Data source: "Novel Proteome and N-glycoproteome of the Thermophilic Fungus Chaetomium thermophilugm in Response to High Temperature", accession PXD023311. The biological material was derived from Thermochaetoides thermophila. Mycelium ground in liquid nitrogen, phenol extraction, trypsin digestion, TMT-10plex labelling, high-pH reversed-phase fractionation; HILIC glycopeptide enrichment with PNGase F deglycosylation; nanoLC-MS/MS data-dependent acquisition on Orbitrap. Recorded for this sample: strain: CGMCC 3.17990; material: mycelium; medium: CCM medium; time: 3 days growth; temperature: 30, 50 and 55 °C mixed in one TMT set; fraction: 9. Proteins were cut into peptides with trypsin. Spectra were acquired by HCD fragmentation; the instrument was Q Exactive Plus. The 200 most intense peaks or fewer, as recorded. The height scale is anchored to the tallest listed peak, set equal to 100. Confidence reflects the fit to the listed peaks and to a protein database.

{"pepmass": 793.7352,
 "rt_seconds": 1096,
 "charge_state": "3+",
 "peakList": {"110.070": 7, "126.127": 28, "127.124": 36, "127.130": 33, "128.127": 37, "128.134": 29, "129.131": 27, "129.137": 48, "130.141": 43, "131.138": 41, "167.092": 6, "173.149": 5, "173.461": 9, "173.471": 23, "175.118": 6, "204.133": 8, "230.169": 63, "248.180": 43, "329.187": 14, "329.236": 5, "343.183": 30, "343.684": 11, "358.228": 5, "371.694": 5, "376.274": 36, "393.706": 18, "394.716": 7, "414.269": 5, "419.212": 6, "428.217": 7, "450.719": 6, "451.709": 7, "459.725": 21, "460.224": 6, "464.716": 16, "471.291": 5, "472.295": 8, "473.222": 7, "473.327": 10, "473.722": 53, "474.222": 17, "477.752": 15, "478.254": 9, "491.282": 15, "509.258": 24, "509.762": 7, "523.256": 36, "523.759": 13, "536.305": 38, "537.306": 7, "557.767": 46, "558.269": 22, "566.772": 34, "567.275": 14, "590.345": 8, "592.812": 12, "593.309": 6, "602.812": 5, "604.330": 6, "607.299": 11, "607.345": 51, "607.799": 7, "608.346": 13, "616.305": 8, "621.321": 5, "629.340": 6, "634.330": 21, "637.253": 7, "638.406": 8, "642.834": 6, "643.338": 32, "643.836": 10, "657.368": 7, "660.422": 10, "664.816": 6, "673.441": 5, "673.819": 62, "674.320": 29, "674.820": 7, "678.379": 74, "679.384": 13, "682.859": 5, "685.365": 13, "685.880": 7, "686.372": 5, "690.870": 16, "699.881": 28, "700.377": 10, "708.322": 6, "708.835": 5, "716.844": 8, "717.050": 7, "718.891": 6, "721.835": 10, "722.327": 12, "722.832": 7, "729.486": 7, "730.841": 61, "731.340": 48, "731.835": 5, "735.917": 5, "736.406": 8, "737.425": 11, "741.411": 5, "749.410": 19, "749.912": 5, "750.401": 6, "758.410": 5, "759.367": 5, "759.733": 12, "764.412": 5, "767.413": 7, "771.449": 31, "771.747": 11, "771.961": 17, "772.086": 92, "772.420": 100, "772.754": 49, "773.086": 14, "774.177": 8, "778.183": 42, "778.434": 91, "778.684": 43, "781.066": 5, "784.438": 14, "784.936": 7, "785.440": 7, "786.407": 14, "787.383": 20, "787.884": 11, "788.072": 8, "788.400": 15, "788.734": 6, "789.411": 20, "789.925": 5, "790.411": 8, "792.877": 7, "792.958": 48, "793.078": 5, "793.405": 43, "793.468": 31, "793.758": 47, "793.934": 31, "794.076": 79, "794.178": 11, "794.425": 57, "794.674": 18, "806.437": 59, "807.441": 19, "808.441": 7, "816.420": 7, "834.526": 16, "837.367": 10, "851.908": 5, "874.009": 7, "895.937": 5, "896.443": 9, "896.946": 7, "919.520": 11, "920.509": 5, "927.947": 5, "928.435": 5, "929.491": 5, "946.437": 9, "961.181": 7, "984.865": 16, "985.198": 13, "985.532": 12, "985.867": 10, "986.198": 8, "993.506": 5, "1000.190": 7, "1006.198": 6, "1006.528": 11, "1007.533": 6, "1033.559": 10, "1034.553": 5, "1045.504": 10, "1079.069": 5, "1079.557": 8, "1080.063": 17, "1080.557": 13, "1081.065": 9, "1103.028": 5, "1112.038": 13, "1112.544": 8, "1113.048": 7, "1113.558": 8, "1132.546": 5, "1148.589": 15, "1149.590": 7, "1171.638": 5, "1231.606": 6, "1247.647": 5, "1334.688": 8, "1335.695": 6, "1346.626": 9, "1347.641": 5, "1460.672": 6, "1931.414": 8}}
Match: (+229.16)-GFGH(+57.02)TC(+57.02)VSVDNIQAAC(+57.02)K(+229.16) (0.75)
Measured neutral mass: 2378.184 Da
Matched peaks:
* 678.379 = y4+
* 230.169 = tag ion
* 673.819 = b10++
* 730.841 = b11++
* 806.437 = y5+
* 473.722 = b6++
* 607.345 = y3+
* 129.137 = reporter
* 731.340 = b11++ isotope
* 557.767 = b8-H2O++
* 130.141 = reporter
* 131.138 = reporter
* 536.305 = y2+
* 128.127 = reporter
* 127.124 = reporter
* 376.274 = y1+
* 523.256 = b7++
* 566.772 = b8++
* 127.130 = reporter
* 343.183 = b4++
* 128.134 = reporter
* 674.320 = b10++ isotope
* 126.127 = reporter
* 129.131 = reporter
* 558.269 = b8-H2O++ isotope
* 789.411 = y5-NH3+
* 787.383 = b12++
* 807.441 = y5+ isotope
* 393.706 = b5++
* 474.222 = b6++ isotope
* 464.716 = b6-H2O++
* 491.282 = b3+
* 1148.589 = y8+
* 567.275 = b8++ isotope
* 786.407 = b5+
* 685.365 = b4+
* 679.384 = y4+ isotope
* 608.346 = y3+ isotope
* 523.759 = b7++ isotope
* 722.327 = b11-NH3++
* 787.884 = b12++ isotope
* 919.520 = y6+
* 607.299 = b9-H2O++
* 343.684 = b4++ isotope
* 1045.504 = b7+
* 1033.559 = y7+
* 721.835 = b11-H2O++
* 946.437 = b6+
* 1346.626 = b10+
* 1334.688 = y10+
* 790.411 = y5-NH3+ isotope
* 616.305 = b9++
* 607.799 = b9-H2O++ isotope
* 1149.590 = y8+ isotope
* 657.368 = a4+
* 110.070 = immonium H
* 808.441 = y5+ 2nd isotope
* 537.306 = y2+ isotope
* 674.820 = b10++ 2nd isotope
* 722.832 = b11-NH3++ isotope
* 664.816 = b10-H2O++
* 1231.606 = b9+
* 1460.672 = b11+
* 1335.695 = y10+ isotope
* 928.435 = b6-H2O+
* 1132.546 = b8+
* 1247.647 = y9+
* 686.372 = b4+ isotope
* 758.410 = a5+